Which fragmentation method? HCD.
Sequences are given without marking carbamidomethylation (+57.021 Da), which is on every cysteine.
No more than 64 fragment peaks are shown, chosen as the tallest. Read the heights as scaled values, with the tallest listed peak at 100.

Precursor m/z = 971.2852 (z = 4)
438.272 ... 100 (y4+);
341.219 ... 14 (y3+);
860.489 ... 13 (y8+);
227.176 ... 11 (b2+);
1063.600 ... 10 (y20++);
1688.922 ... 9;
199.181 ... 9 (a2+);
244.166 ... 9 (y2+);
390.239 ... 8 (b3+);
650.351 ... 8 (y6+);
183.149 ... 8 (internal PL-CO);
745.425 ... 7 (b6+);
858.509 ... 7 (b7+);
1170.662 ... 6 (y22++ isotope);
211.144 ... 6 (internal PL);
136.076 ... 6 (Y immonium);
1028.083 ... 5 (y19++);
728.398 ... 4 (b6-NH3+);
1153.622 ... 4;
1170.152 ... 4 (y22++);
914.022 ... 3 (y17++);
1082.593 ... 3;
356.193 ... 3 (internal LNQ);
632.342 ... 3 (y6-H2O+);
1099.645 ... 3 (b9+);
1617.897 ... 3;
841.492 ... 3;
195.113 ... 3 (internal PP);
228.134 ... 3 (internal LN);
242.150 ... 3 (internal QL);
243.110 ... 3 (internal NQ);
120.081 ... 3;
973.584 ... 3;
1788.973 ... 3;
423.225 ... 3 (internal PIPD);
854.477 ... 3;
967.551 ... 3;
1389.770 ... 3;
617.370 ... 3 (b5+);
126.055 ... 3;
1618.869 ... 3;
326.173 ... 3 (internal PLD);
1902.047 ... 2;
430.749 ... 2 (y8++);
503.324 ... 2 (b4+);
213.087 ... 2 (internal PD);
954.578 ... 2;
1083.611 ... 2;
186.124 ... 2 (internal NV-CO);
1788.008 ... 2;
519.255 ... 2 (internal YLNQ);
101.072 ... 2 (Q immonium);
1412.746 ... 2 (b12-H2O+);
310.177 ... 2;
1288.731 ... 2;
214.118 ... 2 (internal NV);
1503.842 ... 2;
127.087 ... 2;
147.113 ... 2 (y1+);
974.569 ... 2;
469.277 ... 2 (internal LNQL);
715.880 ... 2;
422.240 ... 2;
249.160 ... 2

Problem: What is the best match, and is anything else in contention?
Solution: IIYLNQLLQEDSLNVADLTSLRAPLDIPIPDPPPK
Match probability: 99%

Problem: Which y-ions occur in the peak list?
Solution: y1, y2, y3, y4, y6, y8, y17, y19, y20 and y22.